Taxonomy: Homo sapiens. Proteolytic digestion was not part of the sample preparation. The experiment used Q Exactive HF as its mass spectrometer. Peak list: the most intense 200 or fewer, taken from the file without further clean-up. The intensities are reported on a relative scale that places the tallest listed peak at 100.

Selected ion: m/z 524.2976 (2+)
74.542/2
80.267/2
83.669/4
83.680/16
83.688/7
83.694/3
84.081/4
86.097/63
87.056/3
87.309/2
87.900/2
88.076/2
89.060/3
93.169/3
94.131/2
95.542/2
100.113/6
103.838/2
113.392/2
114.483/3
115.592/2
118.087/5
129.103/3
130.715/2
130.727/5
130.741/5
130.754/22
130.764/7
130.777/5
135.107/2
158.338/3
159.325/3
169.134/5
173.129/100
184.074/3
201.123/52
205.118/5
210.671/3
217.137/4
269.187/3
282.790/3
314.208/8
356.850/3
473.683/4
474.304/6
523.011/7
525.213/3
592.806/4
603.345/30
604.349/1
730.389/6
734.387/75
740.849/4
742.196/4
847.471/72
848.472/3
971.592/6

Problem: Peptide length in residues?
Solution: Its length is 9 residues.

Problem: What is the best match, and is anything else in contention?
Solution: SLLMERLSV - 99%

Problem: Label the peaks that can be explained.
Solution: 118.087 is y1, 205.118 is y2, 474.304 is y4, 603.345 is y5, 734.387 is y6, 847.471 is y7, 201.123 is b2, 314.208 is b3, 730.389 is b6, 173.129 is a2, 86.097 is L/I immonium, 604.349 is y5 isotope, 848.472 is y7 isotope

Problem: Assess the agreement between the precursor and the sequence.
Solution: The deviation from the calculated m/z of 524.2970 is +1.2 ppm.

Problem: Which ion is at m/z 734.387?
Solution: That's y6 at m/z 734.387, in other words the last 6 residues (MERLSV), charge 1+.